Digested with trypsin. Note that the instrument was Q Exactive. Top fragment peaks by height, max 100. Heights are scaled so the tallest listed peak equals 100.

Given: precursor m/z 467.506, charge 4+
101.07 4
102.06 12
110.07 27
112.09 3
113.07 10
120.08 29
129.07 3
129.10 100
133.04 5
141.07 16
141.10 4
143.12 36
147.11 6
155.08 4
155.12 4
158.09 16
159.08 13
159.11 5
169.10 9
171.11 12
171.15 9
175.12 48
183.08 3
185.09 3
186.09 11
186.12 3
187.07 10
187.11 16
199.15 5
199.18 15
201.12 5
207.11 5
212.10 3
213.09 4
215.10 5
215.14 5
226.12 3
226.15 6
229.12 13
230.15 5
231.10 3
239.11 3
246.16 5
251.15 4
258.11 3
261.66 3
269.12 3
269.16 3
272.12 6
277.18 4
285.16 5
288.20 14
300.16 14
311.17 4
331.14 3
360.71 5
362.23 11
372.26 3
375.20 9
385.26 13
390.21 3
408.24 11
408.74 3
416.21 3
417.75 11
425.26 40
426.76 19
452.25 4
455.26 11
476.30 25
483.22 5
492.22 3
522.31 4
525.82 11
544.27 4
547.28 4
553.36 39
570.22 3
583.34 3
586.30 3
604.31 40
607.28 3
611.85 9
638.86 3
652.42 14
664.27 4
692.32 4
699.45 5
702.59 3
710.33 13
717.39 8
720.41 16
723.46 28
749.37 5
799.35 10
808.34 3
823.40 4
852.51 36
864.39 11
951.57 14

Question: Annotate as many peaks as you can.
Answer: imm. E 102.06 | imm. H 110.07 | imm. R-NH3 112.09 | y1-NH3 158.09 | y1 175.12 | b2 230.15 | int. GEA 258.11 | b3-H2O 269.16 | int. GDV 272.12 | y4++ 277.18 | y2 288.20 | int. VEA 300.16 | y6++ 362.23 | y11+++ 408.24 | b4 416.21 | y7-H2O++ 417.75 | y3 425.26 | y7++ 426.76 | y8++ 476.30 | y9++ 525.82 | b6 544.27 | y4 553.36 | y10++ 583.34 | y11++ 611.85 | y5 652.42 | y14-H2O++ 717.39 | y6 723.46 | b9-H2O 799.35 | y7 852.51 | y8 951.57

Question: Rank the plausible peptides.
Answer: TKGEAGTGDVVEAVKHIR
Conf.: confident, 99%

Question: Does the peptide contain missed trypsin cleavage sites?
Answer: 2, namely after K2 and K15.